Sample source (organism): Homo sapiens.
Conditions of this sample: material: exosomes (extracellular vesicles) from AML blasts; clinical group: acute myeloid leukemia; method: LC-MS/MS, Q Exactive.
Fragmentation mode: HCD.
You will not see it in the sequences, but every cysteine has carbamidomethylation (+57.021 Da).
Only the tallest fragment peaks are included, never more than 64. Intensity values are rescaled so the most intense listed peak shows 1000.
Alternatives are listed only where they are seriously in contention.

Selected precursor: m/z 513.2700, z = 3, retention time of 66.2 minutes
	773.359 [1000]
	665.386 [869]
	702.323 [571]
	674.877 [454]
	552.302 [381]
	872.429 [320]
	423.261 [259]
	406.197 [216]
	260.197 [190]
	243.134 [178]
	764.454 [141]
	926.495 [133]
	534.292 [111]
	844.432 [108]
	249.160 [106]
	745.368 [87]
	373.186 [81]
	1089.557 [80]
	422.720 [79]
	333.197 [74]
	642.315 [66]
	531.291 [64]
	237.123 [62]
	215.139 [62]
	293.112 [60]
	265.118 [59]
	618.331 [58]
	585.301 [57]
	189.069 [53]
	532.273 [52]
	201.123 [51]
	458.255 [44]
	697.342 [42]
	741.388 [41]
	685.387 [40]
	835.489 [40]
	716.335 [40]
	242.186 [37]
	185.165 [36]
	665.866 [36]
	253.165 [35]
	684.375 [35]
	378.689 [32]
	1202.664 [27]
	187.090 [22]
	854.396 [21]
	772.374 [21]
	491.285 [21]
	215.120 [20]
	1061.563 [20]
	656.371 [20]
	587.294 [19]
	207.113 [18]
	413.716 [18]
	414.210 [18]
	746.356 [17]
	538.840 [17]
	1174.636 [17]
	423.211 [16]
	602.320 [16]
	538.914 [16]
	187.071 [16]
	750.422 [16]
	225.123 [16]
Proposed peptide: (+42.01)-M(+15.99)LREDAVLEYLK [0.99]
PTMs: acetylation on the N-terminus and oxidation on M1; Calculated monoisotopic mass: 1536.7858 Da; Mass error: +1.6 ppm; Explained intensity: 41%; Bond coverage: 8 of 11; Precursor neutral mass: 1536.788 Da; Order taken from the database: R3-D5, L11-K12
Peak annotations:
m/z 260.197: y2
m/z 423.261: y3
m/z 552.302: y4
m/z 665.386: y5
m/z 333.197: y5(2+)
m/z 764.454: y6
m/z 835.489: y7
m/z 618.331: y10(2+)
m/z 674.877: y11(2+)
m/z 242.186: y2-H2O
m/z 534.292: y4-H2O
m/z 665.866: y11-H2O(2+)
m/z 406.197: internal-LEY